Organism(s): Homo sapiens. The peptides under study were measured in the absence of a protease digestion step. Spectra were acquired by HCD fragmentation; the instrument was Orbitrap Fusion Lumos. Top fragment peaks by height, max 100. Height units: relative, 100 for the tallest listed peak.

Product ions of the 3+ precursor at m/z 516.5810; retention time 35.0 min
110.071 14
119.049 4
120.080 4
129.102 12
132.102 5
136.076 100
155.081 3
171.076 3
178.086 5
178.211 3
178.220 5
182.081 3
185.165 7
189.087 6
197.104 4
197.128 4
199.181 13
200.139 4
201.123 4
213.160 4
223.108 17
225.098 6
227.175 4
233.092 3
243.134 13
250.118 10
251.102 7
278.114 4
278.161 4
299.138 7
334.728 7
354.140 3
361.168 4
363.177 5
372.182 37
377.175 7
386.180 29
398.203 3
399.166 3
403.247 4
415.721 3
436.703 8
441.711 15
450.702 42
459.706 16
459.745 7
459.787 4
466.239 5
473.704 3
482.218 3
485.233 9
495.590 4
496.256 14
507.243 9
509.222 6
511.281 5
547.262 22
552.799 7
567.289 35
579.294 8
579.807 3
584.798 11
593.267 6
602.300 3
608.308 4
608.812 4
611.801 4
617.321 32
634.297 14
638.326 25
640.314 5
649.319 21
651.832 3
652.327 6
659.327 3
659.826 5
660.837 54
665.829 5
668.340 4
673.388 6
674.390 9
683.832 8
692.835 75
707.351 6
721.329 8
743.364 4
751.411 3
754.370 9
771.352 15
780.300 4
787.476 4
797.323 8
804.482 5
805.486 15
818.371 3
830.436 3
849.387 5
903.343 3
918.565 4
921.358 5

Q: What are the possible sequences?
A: YSEM[+15.9949]RNLATQRY, probability 99%

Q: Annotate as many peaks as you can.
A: 182.081 y1, 466.239 y3, 567.289 y4, 638.326 y5, 751.411 y6, 511.281 y8++, 584.798 y9++, 649.319 y10++, 692.835 y11++, 251.102 b2, 797.323 b6, 399.166 b6++, 683.832 b11++, 552.799 y9-CH4SO++, 617.321 y10-CH4SO++, 640.314 y10-H2O++, 660.837 y11-CH4SO++, 233.092 b2-H2O, 780.300 b6-NH3, 482.218 b8-H2O++, 223.108 a2, 136.076 imm. Y

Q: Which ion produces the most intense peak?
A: m/z 136.076 is due to imm. Y, that is, the immonium ion of tyrosine.